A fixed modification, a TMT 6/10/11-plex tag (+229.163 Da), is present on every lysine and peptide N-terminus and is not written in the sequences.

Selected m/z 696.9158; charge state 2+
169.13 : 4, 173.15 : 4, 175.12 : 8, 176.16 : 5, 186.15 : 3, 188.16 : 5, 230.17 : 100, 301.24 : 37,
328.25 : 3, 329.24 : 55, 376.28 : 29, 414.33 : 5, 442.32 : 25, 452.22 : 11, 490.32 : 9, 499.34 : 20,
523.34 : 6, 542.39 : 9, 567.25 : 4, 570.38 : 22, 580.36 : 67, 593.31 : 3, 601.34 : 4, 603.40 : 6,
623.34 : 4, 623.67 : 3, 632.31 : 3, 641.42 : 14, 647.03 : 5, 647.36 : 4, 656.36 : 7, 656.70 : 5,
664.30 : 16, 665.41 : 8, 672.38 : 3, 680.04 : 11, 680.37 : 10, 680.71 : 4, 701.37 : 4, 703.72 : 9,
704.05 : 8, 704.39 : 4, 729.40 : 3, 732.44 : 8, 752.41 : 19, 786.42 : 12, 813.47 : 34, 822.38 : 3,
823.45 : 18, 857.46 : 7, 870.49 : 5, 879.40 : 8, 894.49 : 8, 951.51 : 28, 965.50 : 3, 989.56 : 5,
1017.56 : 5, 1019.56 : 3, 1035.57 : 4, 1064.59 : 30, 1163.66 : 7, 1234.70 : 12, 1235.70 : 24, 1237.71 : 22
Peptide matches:
* VLGAAGDGFK, very high, 99%
Intensity explained: 65% | Observed mass: 1391.817 Da
Interpreted peaks: cleaved tag = 230.17, a1 = 301.24, b1 = 329.24, y1 = 376.28, a2 = 414.33, b2 = 442.32, b3 = 499.34, y2 = 523.34, a4 = 542.39, b4 = 570.38, y3 = 580.36, b5 = 641.42, y5 = 752.41, b7 = 813.47, y6 = 823.45, b8 = 870.49, y7 = 894.49, y8 = 951.51, a9 = 989.56, b9 = 1017.56, y9 = 1064.59
Looks chimeric with: LEEAGGATSAQIELNK [z=3] - y2 = 490.32, b3 = 601.34, y3 = 603.40, b4 = 672.38, b5 = 729.40, y4 = 732.44, b6 = 786.42, b7 = 857.46

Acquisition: The sample analysed here came from Drosophila melanogaster. Recorded for this sample: run type: fraction series; strain: w1118; material: thorax (skeletal muscle), male; mixed conditions: age 1 week and 8 weeks; fraction: 1. The peptides come from proteins digested with trypsin. For these measurements the instrument was Orbitrap Fusion and fragmentation was done by HCD.